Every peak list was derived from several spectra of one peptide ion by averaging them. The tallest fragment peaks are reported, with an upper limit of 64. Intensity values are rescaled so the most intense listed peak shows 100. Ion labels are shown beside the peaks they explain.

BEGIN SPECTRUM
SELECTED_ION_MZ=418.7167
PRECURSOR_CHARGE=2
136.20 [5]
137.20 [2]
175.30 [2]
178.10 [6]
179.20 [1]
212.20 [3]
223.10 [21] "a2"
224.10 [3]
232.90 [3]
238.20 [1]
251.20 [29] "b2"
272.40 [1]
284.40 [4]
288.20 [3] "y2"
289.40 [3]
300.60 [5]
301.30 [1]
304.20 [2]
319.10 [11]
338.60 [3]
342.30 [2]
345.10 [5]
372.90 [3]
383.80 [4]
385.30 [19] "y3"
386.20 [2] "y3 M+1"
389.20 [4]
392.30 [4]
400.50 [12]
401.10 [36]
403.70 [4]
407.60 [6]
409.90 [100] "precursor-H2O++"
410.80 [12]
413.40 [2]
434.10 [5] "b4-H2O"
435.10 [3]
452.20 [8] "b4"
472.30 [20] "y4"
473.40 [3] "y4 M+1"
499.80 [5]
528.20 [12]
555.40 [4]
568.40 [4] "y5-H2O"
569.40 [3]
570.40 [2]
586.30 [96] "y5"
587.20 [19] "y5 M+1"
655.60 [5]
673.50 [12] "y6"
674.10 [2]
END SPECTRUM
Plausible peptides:
* YSNSPLR	99%
Elemental formula: C36H57N11O12; Matched intensity: 64%; Protein: SAGA complex/NuA4 acetyltransferase complex subunit Tra1 (tra1, Q9HFE8); Protein positions: 1510-1516; Taxon: Schizosaccharomyces pombe

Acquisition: The sample material stems from Schizosaccharomyces pombe. Ions fragmented via CID. MS2 resolution: low (0.5 m/z tolerance).